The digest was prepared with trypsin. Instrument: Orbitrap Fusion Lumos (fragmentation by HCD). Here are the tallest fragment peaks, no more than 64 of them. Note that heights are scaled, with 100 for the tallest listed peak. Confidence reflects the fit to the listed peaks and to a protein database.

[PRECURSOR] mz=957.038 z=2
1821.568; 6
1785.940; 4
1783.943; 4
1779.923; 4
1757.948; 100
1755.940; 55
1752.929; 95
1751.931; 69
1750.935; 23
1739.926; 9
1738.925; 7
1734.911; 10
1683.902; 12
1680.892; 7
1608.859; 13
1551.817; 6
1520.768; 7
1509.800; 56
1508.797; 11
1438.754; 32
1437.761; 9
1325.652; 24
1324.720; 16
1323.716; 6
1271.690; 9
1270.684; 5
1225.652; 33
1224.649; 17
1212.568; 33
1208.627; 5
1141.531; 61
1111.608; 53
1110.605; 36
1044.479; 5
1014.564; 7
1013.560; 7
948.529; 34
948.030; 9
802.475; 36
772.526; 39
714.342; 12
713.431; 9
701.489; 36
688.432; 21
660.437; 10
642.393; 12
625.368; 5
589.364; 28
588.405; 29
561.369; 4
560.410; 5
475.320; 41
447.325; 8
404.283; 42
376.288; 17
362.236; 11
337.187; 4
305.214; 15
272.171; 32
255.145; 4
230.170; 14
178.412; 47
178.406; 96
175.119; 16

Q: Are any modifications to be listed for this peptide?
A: Reportable modification: yes; a TMTpro tag on the N-terminus and carbamidomethylation on C8.

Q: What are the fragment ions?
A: y1 +R (175.119), y2 +P (272.171), y6 (714.342), y9 +GC[Carbamidomethyl]L (1044.479), y10 +P (1141.531), y11 +A (1212.568), y12 +L (1325.652), y14 +LL (1551.817), b1 +[TMTpro]-G (362.236), b2 +L (475.320), b3 +L (588.405), b4 +L (701.489), b5 +A (772.526), b14 (1738.925), y2-NH3 (255.145), a2 (447.325), a3 (560.410), p-H2O++ (948.030), tag ion (305.214), b14 13C (1739.926)

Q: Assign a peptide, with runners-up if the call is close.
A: [TMTpro]-GLLLAPGC[Carbamidomethyl]LPSEEPR (very likely, 90%)

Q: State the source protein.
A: Transmembrane and coiled-coil domain-containing protein 4 (TMCO4, Q5TGY1), residues 530 to 544.

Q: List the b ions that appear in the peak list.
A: b1, b2, b3, b4, b5 and b14.

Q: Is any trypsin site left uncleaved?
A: Count: 0.

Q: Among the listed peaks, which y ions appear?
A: y1, y2, y6, y9, y10, y11, y12 and y14.